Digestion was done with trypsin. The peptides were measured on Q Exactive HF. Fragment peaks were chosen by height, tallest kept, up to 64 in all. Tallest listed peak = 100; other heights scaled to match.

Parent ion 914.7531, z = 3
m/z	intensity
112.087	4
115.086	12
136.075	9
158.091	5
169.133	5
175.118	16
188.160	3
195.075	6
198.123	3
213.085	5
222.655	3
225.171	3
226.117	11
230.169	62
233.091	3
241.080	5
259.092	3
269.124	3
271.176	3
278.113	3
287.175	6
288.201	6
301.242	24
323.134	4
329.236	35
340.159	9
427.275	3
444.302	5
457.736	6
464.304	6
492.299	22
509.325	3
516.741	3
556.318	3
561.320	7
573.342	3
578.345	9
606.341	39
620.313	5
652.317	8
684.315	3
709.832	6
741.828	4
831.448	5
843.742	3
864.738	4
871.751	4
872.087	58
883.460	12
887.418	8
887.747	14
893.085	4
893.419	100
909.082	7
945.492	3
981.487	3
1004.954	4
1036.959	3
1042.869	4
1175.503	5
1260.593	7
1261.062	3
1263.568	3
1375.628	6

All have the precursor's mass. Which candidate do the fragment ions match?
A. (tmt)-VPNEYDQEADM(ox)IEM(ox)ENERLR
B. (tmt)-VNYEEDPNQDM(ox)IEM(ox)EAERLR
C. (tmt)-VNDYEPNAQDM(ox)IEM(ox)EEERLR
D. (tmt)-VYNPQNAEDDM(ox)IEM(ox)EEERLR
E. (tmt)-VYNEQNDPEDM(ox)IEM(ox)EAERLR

Answer: D

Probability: 99%
Peak annotations:
p-CH4SO+++	893.419
intact tag	230.169
b(3)	606.341
b(1)	329.236
a(1)	301.242
b(2)	492.299
y(1)	175.118
internal NPQ	340.159
imm(Y)	136.075
a(3)	578.345
y(10)-CH4SO++	652.317
b(9)	1260.593
p-NH3+++	909.082
a(2)	464.304
b(10)	1375.628
y(4)++	287.175
y(2)	288.201
y(11)-CH4SO++	709.832
y(1)-NH3	158.091
y(3)	444.302
b(5)	831.448
y(11)++	741.828
imm(R-NH3)	112.087
b(6)	945.492
y(4)-NH3	556.318
y(2)-NH3	271.176
y(10)++	684.315
y(4)	573.342
y(3)-NH3	427.275
y(3)++	222.655